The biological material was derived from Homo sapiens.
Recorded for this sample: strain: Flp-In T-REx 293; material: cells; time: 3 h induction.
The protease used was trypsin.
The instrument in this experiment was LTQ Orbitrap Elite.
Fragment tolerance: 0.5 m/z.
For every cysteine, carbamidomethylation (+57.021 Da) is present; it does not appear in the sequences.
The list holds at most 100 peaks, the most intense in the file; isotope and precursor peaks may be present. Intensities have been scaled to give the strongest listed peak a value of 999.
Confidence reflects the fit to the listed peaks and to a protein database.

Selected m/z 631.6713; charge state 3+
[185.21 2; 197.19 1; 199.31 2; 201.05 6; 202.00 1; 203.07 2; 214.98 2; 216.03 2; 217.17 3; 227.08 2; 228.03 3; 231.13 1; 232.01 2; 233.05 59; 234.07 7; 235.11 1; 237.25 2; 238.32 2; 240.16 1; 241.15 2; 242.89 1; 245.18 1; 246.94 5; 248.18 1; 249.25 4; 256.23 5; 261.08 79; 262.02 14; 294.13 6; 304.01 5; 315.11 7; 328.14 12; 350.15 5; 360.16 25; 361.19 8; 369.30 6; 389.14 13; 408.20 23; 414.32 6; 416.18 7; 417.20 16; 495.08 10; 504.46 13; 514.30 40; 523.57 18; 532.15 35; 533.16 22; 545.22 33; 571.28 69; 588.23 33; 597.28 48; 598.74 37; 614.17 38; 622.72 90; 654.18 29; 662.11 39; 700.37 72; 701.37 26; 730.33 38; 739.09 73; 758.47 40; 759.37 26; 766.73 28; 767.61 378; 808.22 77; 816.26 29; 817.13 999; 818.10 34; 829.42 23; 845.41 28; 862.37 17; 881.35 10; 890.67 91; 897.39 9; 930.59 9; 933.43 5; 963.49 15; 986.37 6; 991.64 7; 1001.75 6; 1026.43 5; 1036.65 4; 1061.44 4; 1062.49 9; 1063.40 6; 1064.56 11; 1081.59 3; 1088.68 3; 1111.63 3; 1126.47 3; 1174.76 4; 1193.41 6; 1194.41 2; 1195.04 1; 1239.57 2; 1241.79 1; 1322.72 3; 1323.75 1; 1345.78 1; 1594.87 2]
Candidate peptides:
1. IFVGGIK[Label:2H(4)]EDTEEYNLR[Label:13C(6)], confident
Mods: a SILAC label on K7 and a heavy SILAC label on R16; Elemental formula: C78[13C]6H127[2H]4N21O28; Precursor error: -0.2 ppm; Share of listed intensity explained: 71%; Backbone bonds with an ion: 9 of 15; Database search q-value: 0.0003; Observed mass: 1891.992 Da; Order not shown by the fragments: G5-I6, K7-T10, N14-R16
What each peak is: 233.05 a2, 261.08 b2, 360.16 b3, 361.19 b3 iso1, 408.20 y3, 514.30 y8-H2O++, 545.22 y14+++, 571.28 y4, 597.28 b11++, 654.18 y10++, 662.11 b12++, 700.37 y5, 701.37 y5 iso1, 739.09 y12++, 758.47 y13-H2O++, 767.61 y13++, 817.13 y14++, 829.42 y6, 890.67 y15++